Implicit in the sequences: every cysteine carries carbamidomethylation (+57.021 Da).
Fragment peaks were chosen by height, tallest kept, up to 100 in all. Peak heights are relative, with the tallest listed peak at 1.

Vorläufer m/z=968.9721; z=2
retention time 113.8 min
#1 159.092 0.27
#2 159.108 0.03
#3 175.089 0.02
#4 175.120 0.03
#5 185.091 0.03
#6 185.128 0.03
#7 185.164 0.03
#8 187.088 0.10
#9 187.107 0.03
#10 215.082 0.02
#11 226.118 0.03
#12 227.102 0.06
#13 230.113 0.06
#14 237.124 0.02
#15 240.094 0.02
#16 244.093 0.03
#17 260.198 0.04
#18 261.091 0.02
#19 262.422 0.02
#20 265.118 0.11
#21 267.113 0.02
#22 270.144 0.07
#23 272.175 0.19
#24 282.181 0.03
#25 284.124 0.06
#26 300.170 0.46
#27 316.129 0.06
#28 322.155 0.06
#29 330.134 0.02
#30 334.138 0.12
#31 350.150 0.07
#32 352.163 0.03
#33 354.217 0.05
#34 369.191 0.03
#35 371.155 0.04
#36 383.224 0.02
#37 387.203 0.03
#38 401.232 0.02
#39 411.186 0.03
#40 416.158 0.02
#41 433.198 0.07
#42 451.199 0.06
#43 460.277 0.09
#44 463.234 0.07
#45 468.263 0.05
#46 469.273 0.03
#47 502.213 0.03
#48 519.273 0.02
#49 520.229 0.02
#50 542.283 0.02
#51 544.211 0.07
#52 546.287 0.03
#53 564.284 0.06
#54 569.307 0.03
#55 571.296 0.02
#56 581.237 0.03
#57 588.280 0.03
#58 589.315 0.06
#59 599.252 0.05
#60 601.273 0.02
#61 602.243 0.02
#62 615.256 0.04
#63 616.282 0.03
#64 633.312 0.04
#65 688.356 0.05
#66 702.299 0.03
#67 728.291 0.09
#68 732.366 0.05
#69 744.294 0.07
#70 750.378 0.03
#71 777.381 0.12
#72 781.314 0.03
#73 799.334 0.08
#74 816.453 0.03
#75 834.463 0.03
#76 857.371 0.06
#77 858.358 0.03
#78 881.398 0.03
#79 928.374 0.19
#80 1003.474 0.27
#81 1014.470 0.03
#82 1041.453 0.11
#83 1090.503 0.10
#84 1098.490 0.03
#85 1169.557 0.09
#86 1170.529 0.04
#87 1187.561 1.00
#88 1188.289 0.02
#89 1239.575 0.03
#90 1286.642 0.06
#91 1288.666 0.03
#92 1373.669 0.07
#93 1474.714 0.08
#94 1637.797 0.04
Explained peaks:
1187.56: y11
300.17: b2
159.09: immonium W
1003.47: y9
272.18: a2
777.38: y7
265.12: int YT
1090.50: y10
460.28: y4
1169.56: y11-H2O
1474.71: y14
1373.67: y13
463.23: b3
544.21: int PEGME
350.15: int WY
589.32: y5
451.20: int WYT
564.28: b4
227.10: int PE
322.16: int WY-CO
284.12: int PEG
1286.64: y12
599.25: int PSPEGM
732.37: b6-H2O
260.20: y2
371.16: int SPEG
1637.80: y15
1170.53: y11-NH3
633.31: b5-H2O
185.09: int PS
750.38: b6
187.11: int SV
411.19: int PSPE
237.12: int YT-CO
261.09: int ME
Top candidate: LWYTSVPSPEGMEAEIK
Match confidence: 99%
Runners-up: none
Precursor mass error: +0.4 ppm
Cleavages seen: 11 of 16
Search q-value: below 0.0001
Order not shown by the fragments: L1-W2, P9-E10, G11-M12, A14-E15, I16-K17

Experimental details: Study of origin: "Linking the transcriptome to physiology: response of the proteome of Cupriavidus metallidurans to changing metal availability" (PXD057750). The sample comes from Cupriavidus metallidurans CH34. Recorded for this sample: medium: Tris-buffered mineral salt medium with sodium gluconate. The protease used was trypsin. Spectra were acquired by HCD fragmentation; the instrument was Orbitrap Exploris 480.